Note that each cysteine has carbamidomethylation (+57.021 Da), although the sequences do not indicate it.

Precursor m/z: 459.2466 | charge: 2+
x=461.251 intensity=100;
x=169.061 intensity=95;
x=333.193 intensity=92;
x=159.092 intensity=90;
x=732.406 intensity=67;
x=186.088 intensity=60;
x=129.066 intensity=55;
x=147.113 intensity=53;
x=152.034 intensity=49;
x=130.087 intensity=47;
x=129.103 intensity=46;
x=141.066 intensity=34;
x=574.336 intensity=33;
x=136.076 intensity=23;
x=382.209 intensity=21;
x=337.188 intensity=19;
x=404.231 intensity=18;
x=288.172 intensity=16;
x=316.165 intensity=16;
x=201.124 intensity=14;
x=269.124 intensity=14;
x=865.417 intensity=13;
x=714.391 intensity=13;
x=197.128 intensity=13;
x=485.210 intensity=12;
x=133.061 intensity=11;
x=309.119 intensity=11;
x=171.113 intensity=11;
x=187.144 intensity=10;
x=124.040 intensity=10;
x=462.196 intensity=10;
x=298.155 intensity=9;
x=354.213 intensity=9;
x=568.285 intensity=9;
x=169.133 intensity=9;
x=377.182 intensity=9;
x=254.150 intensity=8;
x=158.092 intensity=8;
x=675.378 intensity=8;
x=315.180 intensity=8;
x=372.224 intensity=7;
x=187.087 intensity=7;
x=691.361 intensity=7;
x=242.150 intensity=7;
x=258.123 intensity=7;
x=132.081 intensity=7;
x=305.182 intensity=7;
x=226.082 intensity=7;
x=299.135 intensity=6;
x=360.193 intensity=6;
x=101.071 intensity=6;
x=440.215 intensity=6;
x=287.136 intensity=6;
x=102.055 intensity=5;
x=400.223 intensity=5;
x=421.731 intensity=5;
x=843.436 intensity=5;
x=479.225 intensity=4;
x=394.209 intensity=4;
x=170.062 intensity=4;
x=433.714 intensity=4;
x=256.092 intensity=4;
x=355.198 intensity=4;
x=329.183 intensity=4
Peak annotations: 101.07 imm. Q | 129.07 int. GA | 129.10 y1-H2O | 130.09 y1-NH3 | 147.11 y1 | 158.09 a2 | 159.09 imm. W | 169.06 b2-NH3 | 171.11 int. IG | 186.09 b2 | 226.08 b3-NH3 | 242.15 int. IGA | 258.12 int. AW | 269.12 int. QGT-H2O | 287.14 int. QGT | 315.18 y2-H2O | 316.17 y2-NH3 | 329.18 int. GTIG | 333.19 y2 | 400.22 int. QGTI | 404.23 y3 | 421.73 y8-H2O++ | 440.22 b5-NH3 | 461.25 y4 | 574.34 y5 | 675.38 y6 | 714.39 y7-H2O | 732.41 y7 | 843.44 y8-NH3
Ranked matches:
1) GQGTIGAWK (99%)
Chemical formula: C41H64N12O12
Monoisotopic mass: 916.4767 Da
Mass error: +2.2 ppm
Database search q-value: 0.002
Order not shown by the fragments: G1-Q2

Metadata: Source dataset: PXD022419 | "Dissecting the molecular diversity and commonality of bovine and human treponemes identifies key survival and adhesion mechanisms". Recorded for this sample: material: cell pellet. The protein sample was treated with trypsin for digestion. Instrument for these spectra: Q Exactive.